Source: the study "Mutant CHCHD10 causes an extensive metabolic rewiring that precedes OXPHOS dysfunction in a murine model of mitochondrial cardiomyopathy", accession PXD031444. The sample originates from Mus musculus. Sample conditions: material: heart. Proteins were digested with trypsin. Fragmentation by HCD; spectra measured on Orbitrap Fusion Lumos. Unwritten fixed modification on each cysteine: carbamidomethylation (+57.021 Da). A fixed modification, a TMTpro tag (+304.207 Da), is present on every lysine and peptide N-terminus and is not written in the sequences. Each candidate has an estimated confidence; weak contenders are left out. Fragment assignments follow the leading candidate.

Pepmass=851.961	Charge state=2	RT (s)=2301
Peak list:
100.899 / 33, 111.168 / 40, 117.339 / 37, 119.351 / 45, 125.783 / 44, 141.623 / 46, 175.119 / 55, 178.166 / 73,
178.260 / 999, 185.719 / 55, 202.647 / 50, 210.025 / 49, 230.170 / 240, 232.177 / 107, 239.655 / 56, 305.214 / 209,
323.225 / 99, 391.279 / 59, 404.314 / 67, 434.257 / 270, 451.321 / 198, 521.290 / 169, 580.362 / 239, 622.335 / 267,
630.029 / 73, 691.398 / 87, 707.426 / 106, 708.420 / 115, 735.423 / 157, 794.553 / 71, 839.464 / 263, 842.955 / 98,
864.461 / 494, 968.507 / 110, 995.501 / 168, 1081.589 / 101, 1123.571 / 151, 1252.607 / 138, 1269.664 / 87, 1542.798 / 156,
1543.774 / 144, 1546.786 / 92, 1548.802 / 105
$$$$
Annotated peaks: cleaved tag 305.214 | b1 434.257 | y1 451.321 | b2 521.290 | y2 580.362 | b3 622.335 | y3-NH3 691.398 | a4 707.426 | y3 708.420 | b4 735.423 | y4 839.464 | parent-H2O++ 842.955 | b5 864.461 | y5 968.507 | b6 995.501 | y6 1081.589 | b7 1123.571 | b8 1252.607 | y8 1269.664
Peptide matches:
1. ESTLEMQEK 0.99
Mods: only the fixed ones; Formula: C60[13C]14H125N13[15N]4O25S; Bond coverage: 8 of 8